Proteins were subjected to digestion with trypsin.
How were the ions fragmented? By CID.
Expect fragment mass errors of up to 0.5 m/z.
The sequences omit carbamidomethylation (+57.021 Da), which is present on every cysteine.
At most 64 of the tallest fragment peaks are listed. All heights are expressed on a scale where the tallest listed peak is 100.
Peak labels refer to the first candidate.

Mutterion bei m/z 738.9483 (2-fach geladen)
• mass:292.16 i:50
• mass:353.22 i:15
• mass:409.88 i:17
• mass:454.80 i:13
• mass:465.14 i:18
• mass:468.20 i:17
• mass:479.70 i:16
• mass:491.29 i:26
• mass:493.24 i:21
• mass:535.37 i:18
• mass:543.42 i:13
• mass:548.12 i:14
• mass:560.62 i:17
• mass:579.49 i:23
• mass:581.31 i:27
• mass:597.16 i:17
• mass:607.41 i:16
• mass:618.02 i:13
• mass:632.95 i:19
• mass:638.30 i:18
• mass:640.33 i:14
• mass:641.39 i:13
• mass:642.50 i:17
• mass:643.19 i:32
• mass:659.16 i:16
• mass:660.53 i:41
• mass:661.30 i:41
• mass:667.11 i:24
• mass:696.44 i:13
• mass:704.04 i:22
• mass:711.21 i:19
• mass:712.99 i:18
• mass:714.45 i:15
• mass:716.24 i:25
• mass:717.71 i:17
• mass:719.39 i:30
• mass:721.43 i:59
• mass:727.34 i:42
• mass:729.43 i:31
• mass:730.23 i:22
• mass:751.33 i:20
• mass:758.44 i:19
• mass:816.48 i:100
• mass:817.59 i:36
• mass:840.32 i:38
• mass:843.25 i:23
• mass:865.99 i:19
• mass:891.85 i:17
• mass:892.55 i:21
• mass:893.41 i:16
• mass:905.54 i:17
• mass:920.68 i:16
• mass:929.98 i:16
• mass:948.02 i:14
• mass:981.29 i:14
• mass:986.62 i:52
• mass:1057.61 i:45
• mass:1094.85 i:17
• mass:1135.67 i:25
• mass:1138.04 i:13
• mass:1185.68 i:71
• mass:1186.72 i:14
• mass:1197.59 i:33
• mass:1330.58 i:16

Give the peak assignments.
816.48,y8
1185.68,y12
986.62,y10
292.16,b2
1057.61,y11
817.59,y8 iso1
643.19,b6-H2O
719.39,y7
491.29,b4
493.24,y5
758.44,b7
548.12,b5
1186.72,y12 iso1

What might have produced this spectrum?
YQQAGLPLIVLAGK(+6) - 99%

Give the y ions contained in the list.
y5, y7, y8, y10, y11 and y12.